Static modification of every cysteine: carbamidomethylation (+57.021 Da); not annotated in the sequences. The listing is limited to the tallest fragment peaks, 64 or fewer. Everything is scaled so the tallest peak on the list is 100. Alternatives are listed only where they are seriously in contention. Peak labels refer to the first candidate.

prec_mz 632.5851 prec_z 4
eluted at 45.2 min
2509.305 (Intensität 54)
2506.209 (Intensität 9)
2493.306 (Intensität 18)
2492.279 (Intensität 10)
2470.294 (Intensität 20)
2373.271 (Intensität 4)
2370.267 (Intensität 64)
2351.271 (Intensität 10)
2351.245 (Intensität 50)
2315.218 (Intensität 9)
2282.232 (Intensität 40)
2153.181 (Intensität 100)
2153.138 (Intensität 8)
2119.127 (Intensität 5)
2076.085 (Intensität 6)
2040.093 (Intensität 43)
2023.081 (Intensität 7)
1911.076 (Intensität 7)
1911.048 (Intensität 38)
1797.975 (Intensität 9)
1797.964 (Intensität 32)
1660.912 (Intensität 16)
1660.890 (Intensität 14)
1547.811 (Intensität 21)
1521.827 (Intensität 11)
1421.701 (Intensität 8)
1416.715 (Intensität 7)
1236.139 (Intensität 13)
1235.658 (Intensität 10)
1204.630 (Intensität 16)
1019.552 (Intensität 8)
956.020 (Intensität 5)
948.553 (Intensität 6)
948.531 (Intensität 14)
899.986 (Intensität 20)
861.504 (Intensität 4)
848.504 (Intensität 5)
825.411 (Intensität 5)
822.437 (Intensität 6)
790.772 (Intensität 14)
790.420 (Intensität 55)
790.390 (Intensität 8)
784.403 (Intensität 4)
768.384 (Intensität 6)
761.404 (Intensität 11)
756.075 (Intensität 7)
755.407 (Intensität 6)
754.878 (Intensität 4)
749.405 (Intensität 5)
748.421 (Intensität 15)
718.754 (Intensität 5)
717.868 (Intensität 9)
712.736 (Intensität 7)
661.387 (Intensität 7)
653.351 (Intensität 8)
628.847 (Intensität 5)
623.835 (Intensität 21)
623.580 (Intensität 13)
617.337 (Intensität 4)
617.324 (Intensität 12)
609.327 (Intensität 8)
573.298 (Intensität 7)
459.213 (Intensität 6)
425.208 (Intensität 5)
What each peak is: 2153.18 y18+ | 790.42 y20+++ | 2351.25 y20-H2O+ | 2040.09 y17+ | 2282.23 y19+ | 1911.05 y16+ | 1797.96 y15+ | 1547.81 y13+ | 2470.29 y21+ | 1204.63 b11-H2O+ | 748.42 y6+ | 1660.89 y14+ | 948.53 y8+ | 761.40 y19+++ | 1235.66 y21++ | 717.87 y12++ | 790.39 b14++ | 653.35 y11++ | 1416.72 y12-H2O+ | 2023.08 y17-NH3+ | 661.39 y5+ | 822.44 y14-NH3++ | 425.21 b8-H2O++ | 956.02 y16++ | 861.50 y7+
Proposed sequence: GTSELEIHLIEVEESISKKEEK - 0.99
Theoretical neutral mass: 2526.3065 Da | Share of listed intensity explained: 55% | Protein match: DNA repair protein RecN (D1632_01265, A0A3M7LGH7) | Protein's organism: Chryseobacterium nematophagum

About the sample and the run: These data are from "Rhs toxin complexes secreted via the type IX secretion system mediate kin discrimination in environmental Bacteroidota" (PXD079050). Origin (species): Chryseobacterium nematophagum. Conditions of this sample: material: culture supernatant (secreted proteins); time: overnight culture; extract: TCA precipitation. Peptides were produced with trypsin as the protease. Measured on timsTOF HT.